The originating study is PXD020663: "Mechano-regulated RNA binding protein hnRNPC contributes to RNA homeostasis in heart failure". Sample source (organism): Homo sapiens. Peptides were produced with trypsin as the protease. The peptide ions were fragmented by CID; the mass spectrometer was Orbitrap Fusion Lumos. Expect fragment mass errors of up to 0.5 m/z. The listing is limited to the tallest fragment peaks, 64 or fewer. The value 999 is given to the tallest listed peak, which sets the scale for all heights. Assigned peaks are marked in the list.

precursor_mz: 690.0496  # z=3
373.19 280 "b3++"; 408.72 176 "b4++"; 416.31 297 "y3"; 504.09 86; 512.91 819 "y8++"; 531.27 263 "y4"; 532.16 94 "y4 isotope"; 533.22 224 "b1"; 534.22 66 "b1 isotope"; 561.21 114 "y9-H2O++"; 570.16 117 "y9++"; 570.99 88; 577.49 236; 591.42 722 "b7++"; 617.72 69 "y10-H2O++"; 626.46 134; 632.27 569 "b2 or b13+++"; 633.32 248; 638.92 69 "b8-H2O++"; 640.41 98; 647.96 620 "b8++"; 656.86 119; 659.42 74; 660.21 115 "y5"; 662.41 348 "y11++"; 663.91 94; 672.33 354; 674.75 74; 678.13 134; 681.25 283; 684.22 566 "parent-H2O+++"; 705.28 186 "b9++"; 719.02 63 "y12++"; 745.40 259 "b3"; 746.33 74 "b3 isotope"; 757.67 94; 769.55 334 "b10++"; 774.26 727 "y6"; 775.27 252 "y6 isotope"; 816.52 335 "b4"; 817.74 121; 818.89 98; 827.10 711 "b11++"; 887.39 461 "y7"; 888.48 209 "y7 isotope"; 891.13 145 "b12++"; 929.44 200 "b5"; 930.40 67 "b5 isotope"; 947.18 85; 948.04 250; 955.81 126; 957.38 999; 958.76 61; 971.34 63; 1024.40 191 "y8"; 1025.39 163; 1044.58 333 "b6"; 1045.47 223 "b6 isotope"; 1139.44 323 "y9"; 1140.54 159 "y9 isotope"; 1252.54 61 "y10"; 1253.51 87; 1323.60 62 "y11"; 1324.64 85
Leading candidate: [TMTpro]-K[Succinyl]VLAIDHLNEDQLR
Posterior probability: 90%
Runners-up: nothing close
Calculated mass: 2067.1285 Da
Mass error: -0.7 ppm
Bonds covered: 12 of 13
Source protein: Troponin T, cardiac muscle (TNNT2, P45379)
Organism: Homo sapiens
Stretches of unproven order: L13-R14